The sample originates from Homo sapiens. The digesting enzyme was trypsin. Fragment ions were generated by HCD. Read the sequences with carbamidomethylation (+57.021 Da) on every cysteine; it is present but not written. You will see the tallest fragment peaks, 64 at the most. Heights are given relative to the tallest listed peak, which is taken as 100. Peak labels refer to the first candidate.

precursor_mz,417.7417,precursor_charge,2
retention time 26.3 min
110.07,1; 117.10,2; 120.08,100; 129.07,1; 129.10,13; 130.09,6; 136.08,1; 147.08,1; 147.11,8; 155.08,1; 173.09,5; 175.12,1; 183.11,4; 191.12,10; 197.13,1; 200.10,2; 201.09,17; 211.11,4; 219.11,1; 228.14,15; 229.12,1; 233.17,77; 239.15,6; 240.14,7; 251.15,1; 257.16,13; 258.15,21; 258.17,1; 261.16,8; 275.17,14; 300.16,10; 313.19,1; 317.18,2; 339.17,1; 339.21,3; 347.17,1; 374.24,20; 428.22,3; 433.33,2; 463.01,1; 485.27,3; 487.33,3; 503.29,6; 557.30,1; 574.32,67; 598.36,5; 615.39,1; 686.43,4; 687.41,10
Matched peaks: y1 at 147.11, y2 at 275.17, y3 at 374.24, y4 at 503.29, y5 at 574.32, y6 at 687.41, b2 at 261.16, y1-H2O at 129.10, y1-NH3 at 130.09, y2-H2O at 257.16, y2-NH3 at 258.15, y4-H2O at 485.27, y5-NH3 at 557.30, a2 at 233.17, internal AE-CO at 173.09, internal AE at 201.09, internal EV-H2O at 211.11, internal VQ at 228.14, internal EV at 229.12, internal AEV at 300.16, internal AEVQ at 428.22, immonium F at 120.08
First choice: FIAEVQK, 99%
Formula: C39H63N9O11
Calculated mass: 833.4647 Da
Bonds covered: 6 of 6
Protein: Melanoma-associated antigen D1 (MAGED1, Q9Y5V3)
Protein positions: 650-656
Protein's organism: Homo sapiens
Order not fixed by the main ion series: none